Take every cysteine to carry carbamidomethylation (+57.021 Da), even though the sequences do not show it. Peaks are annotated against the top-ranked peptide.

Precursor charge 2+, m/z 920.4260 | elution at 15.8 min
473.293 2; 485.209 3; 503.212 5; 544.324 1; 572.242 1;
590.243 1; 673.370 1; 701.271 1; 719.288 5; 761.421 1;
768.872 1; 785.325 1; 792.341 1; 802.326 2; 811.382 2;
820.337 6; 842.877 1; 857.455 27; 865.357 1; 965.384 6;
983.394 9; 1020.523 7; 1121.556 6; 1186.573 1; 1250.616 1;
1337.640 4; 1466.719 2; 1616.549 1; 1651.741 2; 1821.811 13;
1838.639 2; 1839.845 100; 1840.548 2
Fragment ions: y4 = 473.293 | y5 = 544.324 | y6 = 673.370 | y8 = 857.455 | y9 = 1020.523 | y10 = 1121.556 | y11 = 1250.616 | y12 = 1337.640 | y15^2 = 768.872 | y16 = 1651.741 | b6 = 503.212 | b7 = 590.243 | b8 = 719.288 | b9 = 820.337 | b10 = 983.394 | b6-H2O = 485.209 | b7-H2O = 572.242 | b8-H2O = 701.271 | b9-H2O = 802.326 | b10-H2O = 965.384 | a9 = 792.341 | precursor = 1839.845
Candidate: STDAGASETYPSEAGQIR (99%)
Formula: C75H118N22O32
Calculated monoisotopic mass: 1838.8282 Da
Error: +5.0 ppm
Intensity explained: 87%
Cleavages seen: 10 of 17
Protein: Eukaryotic translation initiation factor 5A (AM587_10014741, W2IXD6)
Protein's organism: Phytophthora nicotianae
Precursor neutral mass: 1838.837 Da
Order taken from the database: S1-T2, A4-A6, P11-S12, G15-R18

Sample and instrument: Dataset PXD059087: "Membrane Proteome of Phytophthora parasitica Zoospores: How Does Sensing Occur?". organism=Phytophthora nicotianae. The sample: material: zoospore flagella membrane fraction; time: zoospore stage; medium: V8 liquid medium, then 2% water agar for 7 days, zoospores released in water; extract: membrane-enriched (Mem-PER), SDS-PAGE gel band in-gel tryptic digest. The peptides result from digestion with trypsin. Acquisition instrument: timsTOF Pro.